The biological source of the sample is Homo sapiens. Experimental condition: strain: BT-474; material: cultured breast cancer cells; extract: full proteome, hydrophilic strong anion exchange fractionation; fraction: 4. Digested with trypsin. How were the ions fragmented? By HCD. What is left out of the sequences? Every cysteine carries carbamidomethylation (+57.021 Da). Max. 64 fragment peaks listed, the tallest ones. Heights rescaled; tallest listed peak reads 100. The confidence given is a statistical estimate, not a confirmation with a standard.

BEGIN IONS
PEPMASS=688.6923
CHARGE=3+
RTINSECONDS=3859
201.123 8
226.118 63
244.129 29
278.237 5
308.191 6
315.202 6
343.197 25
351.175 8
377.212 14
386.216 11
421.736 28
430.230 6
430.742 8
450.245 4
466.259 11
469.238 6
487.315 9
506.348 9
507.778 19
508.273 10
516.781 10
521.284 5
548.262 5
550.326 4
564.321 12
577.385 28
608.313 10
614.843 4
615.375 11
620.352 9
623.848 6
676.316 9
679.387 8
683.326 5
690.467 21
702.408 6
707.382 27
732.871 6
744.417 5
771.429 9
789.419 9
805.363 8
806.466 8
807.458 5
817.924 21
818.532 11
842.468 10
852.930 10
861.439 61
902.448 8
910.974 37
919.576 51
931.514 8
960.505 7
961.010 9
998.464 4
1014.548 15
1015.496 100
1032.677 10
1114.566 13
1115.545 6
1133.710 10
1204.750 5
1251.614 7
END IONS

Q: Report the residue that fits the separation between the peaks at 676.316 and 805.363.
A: The match is glutamate (E): gap 129.047, residue mass 129.043.

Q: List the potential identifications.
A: [+43.0058]-TVVSGLVNHVPLEQMQNR 99%

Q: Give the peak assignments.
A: 1015.496 (y8) | 226.118 (b2-H2O) | 861.439 (y15²⁺) | 910.974 (y16²⁺) | 244.129 (b2) | 343.197 (b3) | 817.924 (y14²⁺) | 1114.566 (y9) | 516.781 (b10-NH3²⁺) | 852.930 (y15-NH3²⁺) | 789.419 (y13²⁺) | 961.010 (y17²⁺+i) | 676.316 (y5) | 351.175 (int(VNH)) | 805.363 (y6) | 1251.614 (y10) | 960.505 (y17²⁺) | 732.871 (y12²⁺) | 315.202 (a3) | 430.230 (b4) | 469.238 (b5-H2O) | 548.262 (y4) | 450.245 (int(VNHV)) | 998.464 (y8-NH3)

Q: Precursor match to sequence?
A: The theoretical value, m/z 688.6933, yields a relative error of -1.5 ppm.

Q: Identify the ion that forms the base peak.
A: The peak at m/z 1015.496 comes from y8, that is, the last 8 residues (PLEQMQNR), charge 1+.

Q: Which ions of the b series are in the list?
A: b2, b3 and b4.

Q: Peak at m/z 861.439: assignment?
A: m/z 861.439: y15²⁺, the last 15 residues (SGLVNHVPLEQMQNR), charge 2+.